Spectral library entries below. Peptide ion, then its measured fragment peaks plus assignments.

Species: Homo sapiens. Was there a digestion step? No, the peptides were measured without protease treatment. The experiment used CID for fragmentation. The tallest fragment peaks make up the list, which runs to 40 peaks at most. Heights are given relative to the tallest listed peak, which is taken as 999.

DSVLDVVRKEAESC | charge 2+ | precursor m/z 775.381
284.123[478] <b3-H2O+>, 415.216[222] <b4+>
422.205[181], 510.757[292] <y9++>
530.246[257] <b5+>, 571.312[433] <b10++>
624.813[492] <y11++>, 653.047[190]
666.276[342] <y6+>, 671.352[319] <b12++>
674.344[289] <y12++>, 713.389[329]
714.868[229] <b13++>, 717.862[999] <y13++>
723.864[298], 724.381[284]
733.901[305], 740.777[378]
741.424[182], 746.439[303]
747.458[276], 750.815[182]
763.139[184], 765.952[442]
766.366[573] <prec-H2O++>, 766.886[583]
800.406[253], 821.908[180]
822.377[428] <y7+>, 884.482[559] <b8+>
921.449[447] <y8+>, 922.439[344]
927.488[315], 1012.595[282]
1020.510[515] <y9+>, 1120.991[254]
1135.530[619] <y10+>, 1136.548[388]
1141.623[289] <b10+>, 1148.695[210]
Reliability: secure, 99%

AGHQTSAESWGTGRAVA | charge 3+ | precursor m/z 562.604
307.174[69] <y7-H2O++>, 400.214[128] <y8-H2O++>
418.229[97], 429.699[60]
435.191[76] <b9++>, 443.728[142] <y9-H2O++>
462.204[74], 473.281[136] <y5+>
476.219[125], 499.900[433]
503.287[227], 505.221[60]
514.237[175], 517.586[112]
519.222[215] <b10-H2O++>, 523.590[301]
526.917[176], 528.230[329] <b10++>
532.922[812], 544.314[206]
545.303[103], 547.731[92] <b11-H2O++>
550.600[331], 550.927[69]
553.279[177], 554.271[118]
574.333[84] <y6+>, 587.312[120]
607.262[160] <b12++>, 613.343[278] <y7-H2O+>
631.352[397] <y7+>, 713.819[73] <b14++>
749.345[999] <b15++>, 750.374[68]
750.873[72], 782.341[108] <b8+>
795.283[61], 798.880[373] <b16++>
869.368[124] <b9+>, 1149.431[45]
Reliability: secure, 99%